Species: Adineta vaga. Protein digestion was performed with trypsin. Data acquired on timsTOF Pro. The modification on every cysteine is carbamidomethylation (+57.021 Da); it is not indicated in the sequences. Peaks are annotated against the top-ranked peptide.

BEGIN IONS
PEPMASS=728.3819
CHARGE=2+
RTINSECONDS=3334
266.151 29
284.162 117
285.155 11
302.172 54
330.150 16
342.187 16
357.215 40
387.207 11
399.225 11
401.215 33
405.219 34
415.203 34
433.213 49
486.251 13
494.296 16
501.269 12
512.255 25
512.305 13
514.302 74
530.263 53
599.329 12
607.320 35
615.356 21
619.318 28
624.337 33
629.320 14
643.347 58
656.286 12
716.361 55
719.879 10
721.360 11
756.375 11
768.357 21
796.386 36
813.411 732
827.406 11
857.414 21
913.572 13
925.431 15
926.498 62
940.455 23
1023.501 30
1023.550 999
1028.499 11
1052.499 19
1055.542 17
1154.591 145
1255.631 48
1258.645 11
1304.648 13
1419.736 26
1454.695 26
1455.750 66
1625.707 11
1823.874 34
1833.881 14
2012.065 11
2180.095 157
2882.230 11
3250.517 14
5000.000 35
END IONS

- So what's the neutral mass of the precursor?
  Result 1454.749 Da; calc: (m/z − 1.00728) × 2.

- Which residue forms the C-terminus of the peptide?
  Residue: arginine (R).

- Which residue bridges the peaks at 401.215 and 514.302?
  The separation is 113.087, consistent with leucine or isoleucine (L/I) at residue mass 113.084.

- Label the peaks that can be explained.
  1023.550,y(9)
813.411,y(7)
1154.591,y(10)
284.162,b(3)-H2O
514.302,y(4)
1455.750,parent
926.498,y(8)
643.347,b(6)
716.361,y(6)
302.172,b(3)
530.263,b(5)
433.213,b(4)
1255.631,y(11)
796.386,y(7)-NH3
415.203,b(4)-H2O
405.219,a(4)
401.215,y(3)
619.318,y(11)-H2O 2+
512.255,b(5)-H2O
615.356,a(6)
1055.542,b(10)
330.150,internal TMP
342.187,internal MPI
629.320,y(5)
719.879,parent-NH3 2+

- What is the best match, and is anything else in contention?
  - ISTMPIPSDIPER - 0.99

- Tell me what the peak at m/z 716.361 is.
  Assignment for m/z 716.361: y(6), i.e. the last 6 residues (SDIPER), charge 1+.

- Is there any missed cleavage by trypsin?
  It has none.